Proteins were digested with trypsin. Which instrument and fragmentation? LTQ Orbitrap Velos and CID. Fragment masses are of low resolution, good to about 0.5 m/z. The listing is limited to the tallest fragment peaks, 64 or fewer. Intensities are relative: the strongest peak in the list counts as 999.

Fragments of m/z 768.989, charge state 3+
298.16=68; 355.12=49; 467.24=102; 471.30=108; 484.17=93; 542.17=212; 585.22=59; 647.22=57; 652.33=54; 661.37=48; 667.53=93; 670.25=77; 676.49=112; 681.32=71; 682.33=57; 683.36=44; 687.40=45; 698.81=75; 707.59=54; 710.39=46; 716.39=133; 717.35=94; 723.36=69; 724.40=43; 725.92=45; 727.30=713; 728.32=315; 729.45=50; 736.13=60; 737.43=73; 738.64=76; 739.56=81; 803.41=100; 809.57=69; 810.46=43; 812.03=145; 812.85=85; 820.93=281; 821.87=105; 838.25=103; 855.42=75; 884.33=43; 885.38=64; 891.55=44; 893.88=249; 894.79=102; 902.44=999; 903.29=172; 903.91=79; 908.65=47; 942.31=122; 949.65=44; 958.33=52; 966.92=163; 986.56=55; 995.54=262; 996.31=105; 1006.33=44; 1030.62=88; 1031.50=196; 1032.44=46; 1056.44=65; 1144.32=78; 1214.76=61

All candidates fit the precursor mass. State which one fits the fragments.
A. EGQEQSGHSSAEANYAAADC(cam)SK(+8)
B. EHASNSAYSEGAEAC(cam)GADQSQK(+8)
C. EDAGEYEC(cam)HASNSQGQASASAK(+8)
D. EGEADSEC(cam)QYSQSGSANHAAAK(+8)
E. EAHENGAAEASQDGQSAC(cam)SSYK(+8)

It's C: EDAGEYEC(cam)HASNSQGQASASAK(+8). Matched b and y ion counts: 7 for A, 4 for B, 16 for C, 3 for D and 7 for E.

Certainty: near certain, 99%
Ion assignments: 471.30 [y5]; 484.17 [b5-H2O]; 542.17 [y6]; 647.22 [b6-H2O]; 652.33 [y7-H2O]; 670.25 [y7]; 676.49 [y14(2+)]; 727.30 [y8]; 728.32 [y8 isotope]; 820.93 [y16(2+)]; 838.25 [y9-NH3]; 855.42 [y9]; 902.44 [y17(2+)]; 942.31 [y10]; 966.92 [y18(2+)]; 995.54 [y19(2+)]; 1056.44 [y11]; 1144.32 [b10-H2O]